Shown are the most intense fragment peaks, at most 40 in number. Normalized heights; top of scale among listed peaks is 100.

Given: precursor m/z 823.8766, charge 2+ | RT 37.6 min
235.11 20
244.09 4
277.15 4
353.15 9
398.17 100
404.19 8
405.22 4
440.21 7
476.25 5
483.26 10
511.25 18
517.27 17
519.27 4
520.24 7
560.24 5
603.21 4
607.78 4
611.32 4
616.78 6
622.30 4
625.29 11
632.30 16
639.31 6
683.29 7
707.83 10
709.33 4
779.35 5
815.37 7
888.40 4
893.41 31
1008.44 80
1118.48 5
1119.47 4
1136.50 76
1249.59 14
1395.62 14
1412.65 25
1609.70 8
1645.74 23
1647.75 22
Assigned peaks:
b2 235.11
internal QD 244.09
internal YI 277.15
b3 398.17
y3 404.19
a4 483.26
b4 511.25
y4 517.27
internal YIQD 520.24
y9-NH3^2 560.24
a5 611.32
y10-NH3^2 616.78
y10^2 625.29
y5 632.30
b5 639.31
y12-H2O^2 779.35
p-NH3^2 815.37
y7 893.41
y8 1008.44
y9-H2O 1118.48
y9-NH3 1119.47
y9 1136.50
y10 1249.59
y11-NH3 1395.62
y11 1412.65
Putative IDs:
1. AYYIQDAW(+3.99)DLNDR: 90%
PTMs: oxidation to kynurenine on W8
Elemental formula: C73H103N19O25
Theoretical neutral mass: 1645.7373 Da
Matched intensity: 80%
Bond coverage: 8 of 12
Protein match: OAR protein (CCNA_00974, A0A0H3C6X0)
Residues: 553-565
Protein's organism: Caulobacter vibrioides
Precursor neutral mass: 1645.739 Da
Order not shown by the fragments: A1-Y2, A7-W8, N11-R13

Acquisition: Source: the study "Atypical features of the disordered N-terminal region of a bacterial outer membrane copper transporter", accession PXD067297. Sample species: Caulobacter vibrioides NA1000. Experimental condition: strain: NA1000; medium: PYE. Cleavage enzyme: trypsin. Instrument used: timsTOF Pro.